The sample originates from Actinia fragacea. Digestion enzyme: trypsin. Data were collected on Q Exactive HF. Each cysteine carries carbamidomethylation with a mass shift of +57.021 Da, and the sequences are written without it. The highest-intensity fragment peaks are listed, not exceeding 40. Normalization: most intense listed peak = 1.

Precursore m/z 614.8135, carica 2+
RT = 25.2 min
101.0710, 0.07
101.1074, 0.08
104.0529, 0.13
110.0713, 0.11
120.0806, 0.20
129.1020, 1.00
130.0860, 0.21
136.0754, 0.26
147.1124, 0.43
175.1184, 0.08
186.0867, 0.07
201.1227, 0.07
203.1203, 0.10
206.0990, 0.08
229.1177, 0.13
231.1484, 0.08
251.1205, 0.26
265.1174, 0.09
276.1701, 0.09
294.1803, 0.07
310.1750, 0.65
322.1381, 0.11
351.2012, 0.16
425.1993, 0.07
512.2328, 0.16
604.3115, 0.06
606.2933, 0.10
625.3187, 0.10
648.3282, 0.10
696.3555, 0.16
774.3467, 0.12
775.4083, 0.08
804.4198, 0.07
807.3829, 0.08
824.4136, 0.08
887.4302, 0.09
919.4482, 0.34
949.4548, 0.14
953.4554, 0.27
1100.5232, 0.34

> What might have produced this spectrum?
KFEQALSDYK
Estimated confidence: 0.99

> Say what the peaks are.
* 101.0710 = imm(Q)
* 101.1074 = a1
* 120.0806 = imm(F)
* 129.1020 = y1-18
* 130.0860 = y1-17
* 136.0754 = imm(Y)
* 147.1124 = y1
* 201.1227 = internal-LS
* 276.1701 = b2
* 310.1750 = y2
* 425.1993 = y3
* 512.2328 = y4
* 604.3115 = b5
* 606.2933 = p-17^2
* 625.3187 = y5
* 696.3555 = y6
* 804.4198 = b7
* 807.3829 = y7-17
* 824.4136 = y7
* 919.4482 = b8
* 953.4554 = y8
* 1100.5232 = y9

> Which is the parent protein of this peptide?
procollagen-proline 3-dioxygenase (LOC116308765, A0A6P8J5V7, Actinia tenebrosa), residues 57 to 66.